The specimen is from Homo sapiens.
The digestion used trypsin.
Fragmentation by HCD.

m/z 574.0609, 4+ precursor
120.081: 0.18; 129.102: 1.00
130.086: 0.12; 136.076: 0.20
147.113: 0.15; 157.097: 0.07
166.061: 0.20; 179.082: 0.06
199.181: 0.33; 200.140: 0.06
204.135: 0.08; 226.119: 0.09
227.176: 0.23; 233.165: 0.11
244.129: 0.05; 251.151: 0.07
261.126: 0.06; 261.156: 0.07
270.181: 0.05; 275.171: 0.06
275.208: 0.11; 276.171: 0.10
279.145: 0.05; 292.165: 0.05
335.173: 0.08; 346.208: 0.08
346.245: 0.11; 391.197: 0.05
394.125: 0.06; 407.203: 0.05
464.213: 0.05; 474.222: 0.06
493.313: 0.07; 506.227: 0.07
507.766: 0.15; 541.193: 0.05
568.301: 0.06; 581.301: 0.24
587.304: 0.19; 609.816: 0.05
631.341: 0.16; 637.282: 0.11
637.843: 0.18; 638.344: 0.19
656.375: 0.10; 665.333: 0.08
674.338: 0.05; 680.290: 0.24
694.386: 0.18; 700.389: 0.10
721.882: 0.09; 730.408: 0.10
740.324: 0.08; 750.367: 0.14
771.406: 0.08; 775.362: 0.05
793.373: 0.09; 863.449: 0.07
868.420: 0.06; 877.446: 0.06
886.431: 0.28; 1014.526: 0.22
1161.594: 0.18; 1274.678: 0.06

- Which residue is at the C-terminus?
  Lysine, i.e. K.

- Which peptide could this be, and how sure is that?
  1) [Carbamyl]-YKETDLLILFKDDYFAKK: 0.99

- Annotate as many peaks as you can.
  129.10 -> y_1-H2O, 199.18 -> LL-CO internal, 886.43 -> y_7, 581.30 -> y_9^2+, 680.29 -> b_5, 227.18 -> LL internal, 1014.53 -> y_8, 136.08 -> Y immonium, 638.34 -> y_10^2+ M+1, 694.39 -> y_11^2+, 120.08 -> F immonium, 637.84 -> y_10^2+, 1161.59 -> y_9, 631.34 -> b_10-H2O^2+, 147.11 -> y_1, 507.77 -> y_8^2+, 130.09 -> y_1-NH3, 275.21 -> y_2, 346.25 -> y_3, 656.38 -> y_5, 276.17 -> FK internal, 793.37 -> b_6, 335.17 -> b_2, 771.41 -> y_6, 493.31 -> y_4, 506.23 -> FKDD internal, 200.14 -> AK internal, 868.42 -> y_7-H2O, 179.08 -> a_1, 1274.68 -> y_10, 394.13 -> DDY internal, 474.22 -> KETD internal, 775.36 -> b_6-H2O, 464.21 -> b_3, 244.13 -> KD internal, 541.19 -> DDYF internal, 391.20 -> FKD internal

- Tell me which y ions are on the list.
  y1, y2, y3, y4, y5, y6, y7, y8, y9, y10 and y11.

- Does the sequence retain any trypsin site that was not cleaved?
  3 missed: after K2, K11 and K17.

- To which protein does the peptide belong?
  Lupus La protein (SSB, P05455), residues 175 to 192.

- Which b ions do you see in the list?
  b2, b3, b5 and b6.